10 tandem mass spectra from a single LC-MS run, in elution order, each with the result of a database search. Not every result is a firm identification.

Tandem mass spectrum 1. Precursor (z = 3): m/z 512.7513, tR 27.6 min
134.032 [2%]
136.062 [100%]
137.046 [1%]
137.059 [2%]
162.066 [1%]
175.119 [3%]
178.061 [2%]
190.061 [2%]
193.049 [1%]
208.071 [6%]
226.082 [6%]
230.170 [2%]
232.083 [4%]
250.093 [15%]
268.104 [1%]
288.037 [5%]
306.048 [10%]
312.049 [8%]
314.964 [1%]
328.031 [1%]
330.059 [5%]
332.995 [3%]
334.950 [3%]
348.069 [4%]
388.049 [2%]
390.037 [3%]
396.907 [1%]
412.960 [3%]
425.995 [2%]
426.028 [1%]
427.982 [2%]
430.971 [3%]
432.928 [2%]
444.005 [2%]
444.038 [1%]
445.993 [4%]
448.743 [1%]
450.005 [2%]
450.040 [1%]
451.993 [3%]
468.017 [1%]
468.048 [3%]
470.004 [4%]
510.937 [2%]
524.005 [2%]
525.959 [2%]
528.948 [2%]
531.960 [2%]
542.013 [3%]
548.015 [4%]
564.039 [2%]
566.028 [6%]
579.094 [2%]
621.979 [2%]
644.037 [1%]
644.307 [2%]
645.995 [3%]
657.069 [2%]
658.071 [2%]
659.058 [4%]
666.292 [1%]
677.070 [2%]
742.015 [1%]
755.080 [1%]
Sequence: not identified
Neutral mass: 1535.232 Da

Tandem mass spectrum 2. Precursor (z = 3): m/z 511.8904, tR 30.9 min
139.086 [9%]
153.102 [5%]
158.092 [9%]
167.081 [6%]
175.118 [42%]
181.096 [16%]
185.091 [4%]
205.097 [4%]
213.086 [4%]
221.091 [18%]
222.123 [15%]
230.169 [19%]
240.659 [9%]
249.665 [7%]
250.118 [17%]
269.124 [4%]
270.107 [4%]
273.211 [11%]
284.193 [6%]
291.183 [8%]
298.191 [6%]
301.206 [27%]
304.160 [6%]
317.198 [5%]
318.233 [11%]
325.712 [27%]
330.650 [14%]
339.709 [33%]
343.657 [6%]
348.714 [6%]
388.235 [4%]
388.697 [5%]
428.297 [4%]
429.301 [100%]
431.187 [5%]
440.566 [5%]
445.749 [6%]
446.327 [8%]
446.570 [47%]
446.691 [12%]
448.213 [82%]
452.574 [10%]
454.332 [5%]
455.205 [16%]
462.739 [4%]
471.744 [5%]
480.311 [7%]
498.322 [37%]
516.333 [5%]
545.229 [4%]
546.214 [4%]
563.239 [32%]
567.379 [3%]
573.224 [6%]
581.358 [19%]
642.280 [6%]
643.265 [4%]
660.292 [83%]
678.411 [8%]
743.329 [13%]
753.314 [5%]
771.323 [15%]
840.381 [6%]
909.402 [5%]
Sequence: unidentified
Neutral mass: 1532.649 Da

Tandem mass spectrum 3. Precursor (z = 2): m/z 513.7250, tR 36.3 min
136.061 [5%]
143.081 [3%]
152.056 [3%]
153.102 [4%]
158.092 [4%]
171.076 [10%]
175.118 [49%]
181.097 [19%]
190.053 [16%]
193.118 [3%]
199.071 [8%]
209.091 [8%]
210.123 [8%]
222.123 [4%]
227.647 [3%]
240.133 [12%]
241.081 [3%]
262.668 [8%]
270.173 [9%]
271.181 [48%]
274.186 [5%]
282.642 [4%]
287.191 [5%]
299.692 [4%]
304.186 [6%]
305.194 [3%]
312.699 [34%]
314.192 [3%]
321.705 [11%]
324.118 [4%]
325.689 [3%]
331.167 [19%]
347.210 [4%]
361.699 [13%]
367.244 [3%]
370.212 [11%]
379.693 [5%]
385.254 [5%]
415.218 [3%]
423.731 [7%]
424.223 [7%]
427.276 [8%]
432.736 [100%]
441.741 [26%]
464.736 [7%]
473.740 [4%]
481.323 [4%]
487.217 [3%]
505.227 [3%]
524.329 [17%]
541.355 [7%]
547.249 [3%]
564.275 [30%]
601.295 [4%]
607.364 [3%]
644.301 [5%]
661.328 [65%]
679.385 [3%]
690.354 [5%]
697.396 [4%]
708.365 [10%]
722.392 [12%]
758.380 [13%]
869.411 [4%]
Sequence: [Acetyl]-M[Oxidation]DT[Phospho]PLRR
Confidence: 55%
Next best: none in contention
Neutral mass: 1025.435 Da
Marked peaks: 175.118 y(1), 541.355 y(4), 271.181 y(4)++, 190.053 b(1), 158.092 y(1)-NH3, 314.192 y(2)-NH3, 427.276 y(3)-NH3, 524.329 y(4)-NH3, 262.668 y(4)-NH3++, 312.699 y(5)-H3PO4++, 370.212 y(6)-H3PO4++, 241.081 b(2)-CH4SO, 464.736 parent-H3PO4++, 367.244 internal PLR

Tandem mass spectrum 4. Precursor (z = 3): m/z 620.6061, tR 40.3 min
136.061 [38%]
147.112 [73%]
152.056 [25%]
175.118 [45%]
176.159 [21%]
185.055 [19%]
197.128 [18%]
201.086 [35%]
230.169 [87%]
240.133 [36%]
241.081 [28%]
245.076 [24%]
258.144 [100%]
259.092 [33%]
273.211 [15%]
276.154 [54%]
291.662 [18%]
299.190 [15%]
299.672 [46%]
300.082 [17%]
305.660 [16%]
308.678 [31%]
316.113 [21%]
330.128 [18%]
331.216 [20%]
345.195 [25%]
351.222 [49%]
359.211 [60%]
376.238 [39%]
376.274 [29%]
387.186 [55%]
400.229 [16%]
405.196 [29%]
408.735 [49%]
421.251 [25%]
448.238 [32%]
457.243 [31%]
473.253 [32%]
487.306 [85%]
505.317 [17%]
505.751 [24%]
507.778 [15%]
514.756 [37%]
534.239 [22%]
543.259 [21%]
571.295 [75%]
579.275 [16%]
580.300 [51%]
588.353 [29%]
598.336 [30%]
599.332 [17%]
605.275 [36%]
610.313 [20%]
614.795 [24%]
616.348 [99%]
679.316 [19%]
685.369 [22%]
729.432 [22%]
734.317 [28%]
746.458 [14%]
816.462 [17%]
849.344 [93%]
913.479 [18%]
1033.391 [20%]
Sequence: no reliable match
Neutral mass: 1858.796 Da

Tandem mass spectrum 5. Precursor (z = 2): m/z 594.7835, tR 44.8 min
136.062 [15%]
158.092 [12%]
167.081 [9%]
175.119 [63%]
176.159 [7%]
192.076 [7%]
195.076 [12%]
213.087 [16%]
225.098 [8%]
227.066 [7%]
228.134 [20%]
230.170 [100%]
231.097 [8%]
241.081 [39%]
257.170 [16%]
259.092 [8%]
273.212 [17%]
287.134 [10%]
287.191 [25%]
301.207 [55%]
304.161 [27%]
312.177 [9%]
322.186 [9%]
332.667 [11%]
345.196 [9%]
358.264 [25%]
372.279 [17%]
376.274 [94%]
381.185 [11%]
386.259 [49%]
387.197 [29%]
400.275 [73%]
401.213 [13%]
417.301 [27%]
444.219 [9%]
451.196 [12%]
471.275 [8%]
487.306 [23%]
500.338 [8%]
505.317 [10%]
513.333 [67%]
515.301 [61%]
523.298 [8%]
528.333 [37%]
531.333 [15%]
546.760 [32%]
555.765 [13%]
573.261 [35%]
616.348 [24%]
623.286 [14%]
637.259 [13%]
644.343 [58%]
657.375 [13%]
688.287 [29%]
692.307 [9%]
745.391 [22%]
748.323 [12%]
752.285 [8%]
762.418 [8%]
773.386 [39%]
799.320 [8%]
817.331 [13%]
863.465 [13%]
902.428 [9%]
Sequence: unidentified
Neutral mass: 1187.552 Da

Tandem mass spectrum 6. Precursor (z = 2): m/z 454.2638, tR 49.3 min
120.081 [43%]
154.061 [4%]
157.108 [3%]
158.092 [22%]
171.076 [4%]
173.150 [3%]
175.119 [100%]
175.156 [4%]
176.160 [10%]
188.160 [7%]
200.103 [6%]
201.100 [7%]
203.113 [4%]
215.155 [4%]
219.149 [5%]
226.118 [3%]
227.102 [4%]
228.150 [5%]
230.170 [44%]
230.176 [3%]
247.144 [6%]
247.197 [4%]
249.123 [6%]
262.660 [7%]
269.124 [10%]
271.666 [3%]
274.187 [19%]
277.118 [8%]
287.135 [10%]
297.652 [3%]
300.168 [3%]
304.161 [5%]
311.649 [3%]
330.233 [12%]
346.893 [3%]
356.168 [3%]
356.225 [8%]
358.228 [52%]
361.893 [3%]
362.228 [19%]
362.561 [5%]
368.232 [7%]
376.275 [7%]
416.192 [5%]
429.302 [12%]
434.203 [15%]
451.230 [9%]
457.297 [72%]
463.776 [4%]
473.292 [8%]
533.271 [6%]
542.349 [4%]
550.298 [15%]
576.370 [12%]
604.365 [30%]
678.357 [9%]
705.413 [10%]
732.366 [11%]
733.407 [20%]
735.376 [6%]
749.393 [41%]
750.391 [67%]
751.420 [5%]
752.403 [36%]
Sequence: not identified
Neutral mass: 906.513 Da

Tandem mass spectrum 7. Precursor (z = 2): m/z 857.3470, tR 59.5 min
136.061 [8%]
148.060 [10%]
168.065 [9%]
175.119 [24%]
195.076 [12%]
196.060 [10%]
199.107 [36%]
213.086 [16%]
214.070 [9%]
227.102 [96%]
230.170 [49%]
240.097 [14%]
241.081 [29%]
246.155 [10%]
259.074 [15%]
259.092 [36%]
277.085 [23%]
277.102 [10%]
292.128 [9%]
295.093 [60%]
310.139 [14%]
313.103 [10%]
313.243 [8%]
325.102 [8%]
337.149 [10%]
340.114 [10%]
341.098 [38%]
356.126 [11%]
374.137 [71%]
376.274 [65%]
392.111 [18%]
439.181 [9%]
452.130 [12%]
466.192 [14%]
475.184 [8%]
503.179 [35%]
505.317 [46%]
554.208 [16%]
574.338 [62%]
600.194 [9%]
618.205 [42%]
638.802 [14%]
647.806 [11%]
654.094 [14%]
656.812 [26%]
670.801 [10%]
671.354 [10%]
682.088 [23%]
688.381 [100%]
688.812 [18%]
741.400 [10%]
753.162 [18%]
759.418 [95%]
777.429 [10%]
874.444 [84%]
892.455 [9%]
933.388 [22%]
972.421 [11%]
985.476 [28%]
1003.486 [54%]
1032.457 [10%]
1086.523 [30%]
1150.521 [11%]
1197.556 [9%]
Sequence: unknown
Neutral mass: 1712.679 Da

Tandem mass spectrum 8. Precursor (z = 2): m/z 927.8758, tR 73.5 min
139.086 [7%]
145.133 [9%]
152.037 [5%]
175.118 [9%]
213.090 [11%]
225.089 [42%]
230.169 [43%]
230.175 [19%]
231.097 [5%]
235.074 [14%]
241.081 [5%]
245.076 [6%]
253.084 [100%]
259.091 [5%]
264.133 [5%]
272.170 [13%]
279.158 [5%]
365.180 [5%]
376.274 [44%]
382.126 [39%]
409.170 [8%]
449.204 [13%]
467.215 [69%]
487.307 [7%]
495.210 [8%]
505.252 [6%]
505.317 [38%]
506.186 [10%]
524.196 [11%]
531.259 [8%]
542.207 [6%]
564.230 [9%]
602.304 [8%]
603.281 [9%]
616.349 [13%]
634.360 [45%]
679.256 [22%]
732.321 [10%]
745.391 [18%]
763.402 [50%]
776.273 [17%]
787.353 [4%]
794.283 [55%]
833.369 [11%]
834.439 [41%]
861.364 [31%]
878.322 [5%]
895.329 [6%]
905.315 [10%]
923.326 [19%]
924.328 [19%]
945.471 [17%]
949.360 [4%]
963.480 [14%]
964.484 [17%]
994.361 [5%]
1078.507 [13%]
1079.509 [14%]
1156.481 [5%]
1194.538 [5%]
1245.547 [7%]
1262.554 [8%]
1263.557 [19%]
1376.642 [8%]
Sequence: unassigned
Neutral mass: 1853.737 Da

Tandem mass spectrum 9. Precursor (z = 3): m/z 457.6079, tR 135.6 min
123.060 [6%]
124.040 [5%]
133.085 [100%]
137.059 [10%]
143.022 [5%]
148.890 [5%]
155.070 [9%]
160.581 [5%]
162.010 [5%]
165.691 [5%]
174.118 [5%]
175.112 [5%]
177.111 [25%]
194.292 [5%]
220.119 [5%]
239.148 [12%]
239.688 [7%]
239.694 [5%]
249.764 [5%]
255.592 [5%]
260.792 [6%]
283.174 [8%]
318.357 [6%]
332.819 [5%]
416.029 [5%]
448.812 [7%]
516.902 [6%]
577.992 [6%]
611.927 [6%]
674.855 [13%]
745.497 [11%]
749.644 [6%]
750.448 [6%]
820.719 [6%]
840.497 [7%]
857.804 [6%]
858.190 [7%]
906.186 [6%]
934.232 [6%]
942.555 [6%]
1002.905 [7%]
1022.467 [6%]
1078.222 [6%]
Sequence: unknown
Neutral mass: 1369.802 Da

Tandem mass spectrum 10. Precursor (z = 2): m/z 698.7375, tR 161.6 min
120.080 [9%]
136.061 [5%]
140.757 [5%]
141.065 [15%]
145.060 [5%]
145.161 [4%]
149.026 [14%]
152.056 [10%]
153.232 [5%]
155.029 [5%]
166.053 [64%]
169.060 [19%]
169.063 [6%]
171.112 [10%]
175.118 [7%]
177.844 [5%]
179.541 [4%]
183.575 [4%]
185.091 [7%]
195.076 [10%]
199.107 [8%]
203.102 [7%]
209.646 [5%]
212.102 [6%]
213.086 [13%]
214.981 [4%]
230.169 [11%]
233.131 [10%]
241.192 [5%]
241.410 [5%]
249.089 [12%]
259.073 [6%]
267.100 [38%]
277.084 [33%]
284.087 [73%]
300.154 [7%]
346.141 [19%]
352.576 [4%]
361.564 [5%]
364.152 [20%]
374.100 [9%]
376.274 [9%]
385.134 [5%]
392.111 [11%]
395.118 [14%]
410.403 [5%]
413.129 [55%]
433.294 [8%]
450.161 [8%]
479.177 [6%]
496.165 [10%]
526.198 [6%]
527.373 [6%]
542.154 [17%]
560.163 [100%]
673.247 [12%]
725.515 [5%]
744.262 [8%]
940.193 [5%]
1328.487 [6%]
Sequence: no reliable match
Neutral mass: 1395.460 Da

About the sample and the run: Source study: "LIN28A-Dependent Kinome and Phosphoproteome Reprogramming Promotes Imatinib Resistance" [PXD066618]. Sample origin: Homo sapiens. The study compares the proteome and phosphoproteome of the K562 chronic myeloid leukemia cell line with an imatinib-resistant derivative (ImR), cultured with or without imatinib, to find mediators of tyrosine kinase inhibitor resistance. Further TMT plexes compare ImR cells with LIN28A shRNA knockdown against scrambled control, and K562 cells overexpressing LIN28A against empty vector. Each run is a high-pH fraction of one multiplexed TMT-11plex pool, so conditions are mixed within each run. Sample details: material: cells; medium: IMDM with GlutaMAX and 10% fetal bovine serum; extract: pSer/pThr phosphopeptides (Ti4+-IMAC). The protease here was trypsin. These are HCD spectra acquired on Q Exactive Plus.